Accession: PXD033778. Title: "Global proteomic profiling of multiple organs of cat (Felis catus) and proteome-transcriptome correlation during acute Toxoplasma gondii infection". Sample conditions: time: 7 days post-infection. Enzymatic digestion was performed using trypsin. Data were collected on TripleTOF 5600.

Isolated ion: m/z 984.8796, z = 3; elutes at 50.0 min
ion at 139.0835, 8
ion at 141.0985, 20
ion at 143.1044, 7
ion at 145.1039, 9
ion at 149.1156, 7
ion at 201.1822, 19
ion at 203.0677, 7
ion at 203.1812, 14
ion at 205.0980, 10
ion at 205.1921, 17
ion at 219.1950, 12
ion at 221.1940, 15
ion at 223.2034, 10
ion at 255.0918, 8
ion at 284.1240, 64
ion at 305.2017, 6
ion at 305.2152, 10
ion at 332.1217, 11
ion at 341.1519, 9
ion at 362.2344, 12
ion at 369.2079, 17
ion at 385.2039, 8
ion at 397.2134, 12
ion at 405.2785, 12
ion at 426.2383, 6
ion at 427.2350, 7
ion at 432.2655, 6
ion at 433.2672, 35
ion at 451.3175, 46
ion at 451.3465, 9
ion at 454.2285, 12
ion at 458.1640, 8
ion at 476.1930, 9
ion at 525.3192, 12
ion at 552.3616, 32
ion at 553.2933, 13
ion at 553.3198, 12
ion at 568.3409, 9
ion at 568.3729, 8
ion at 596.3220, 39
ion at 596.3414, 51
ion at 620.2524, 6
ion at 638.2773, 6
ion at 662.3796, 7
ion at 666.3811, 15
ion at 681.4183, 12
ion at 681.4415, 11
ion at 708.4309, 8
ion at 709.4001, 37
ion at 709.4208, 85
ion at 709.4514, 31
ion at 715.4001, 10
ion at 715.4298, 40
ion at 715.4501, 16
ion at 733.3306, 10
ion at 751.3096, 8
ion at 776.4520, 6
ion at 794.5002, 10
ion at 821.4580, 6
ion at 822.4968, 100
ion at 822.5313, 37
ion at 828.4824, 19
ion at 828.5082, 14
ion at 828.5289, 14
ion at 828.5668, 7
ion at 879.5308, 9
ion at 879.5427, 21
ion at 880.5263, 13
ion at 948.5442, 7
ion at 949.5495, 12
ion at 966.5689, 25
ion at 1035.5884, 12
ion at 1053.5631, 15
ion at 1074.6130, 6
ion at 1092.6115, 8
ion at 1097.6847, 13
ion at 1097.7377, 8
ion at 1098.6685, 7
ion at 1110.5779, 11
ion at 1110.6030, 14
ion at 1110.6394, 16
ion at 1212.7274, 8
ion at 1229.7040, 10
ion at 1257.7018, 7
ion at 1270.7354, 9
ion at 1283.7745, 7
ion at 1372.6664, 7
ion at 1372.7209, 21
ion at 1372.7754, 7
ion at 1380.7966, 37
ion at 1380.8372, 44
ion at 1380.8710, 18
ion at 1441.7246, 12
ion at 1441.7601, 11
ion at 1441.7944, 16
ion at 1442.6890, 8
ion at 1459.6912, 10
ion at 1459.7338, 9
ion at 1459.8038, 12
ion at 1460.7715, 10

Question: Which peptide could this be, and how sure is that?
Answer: (itraq8)-GAYIIGSSGFDSIPADLGVIYTK(itraq8)
Confidence: 0.99

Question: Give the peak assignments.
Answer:
  451.3175 y1
  552.3616 y2
  715.4298 y3
  828.5082 y4
  1097.6847 y7
  1212.7274 y8
  1283.7745 y9
  1380.7966 y10
  362.2344 b1
  433.2672 b2
  596.3414 b3
  709.4208 b4
  822.4968 b5
  879.5308 b6
  966.5689 b7
  1110.6030 b9
  1257.7018 b10
  1372.7209 b11
  1459.7338 b12
  948.5442 b7-H2O
  1035.5884 b8-H2O
  1092.6115 b9-H2O
  1441.7246 b12-H2O
  405.2785 a2
  568.3409 a3
  284.1240 internal PAD
  454.2285 internal PADLG
  305.2152 intact tag

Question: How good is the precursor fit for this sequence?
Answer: The calculated value is m/z 984.8775, and the resulting error is +2.2 ppm.

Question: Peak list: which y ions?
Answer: y1, y2, y3, y4, y7, y8, y9 and y10.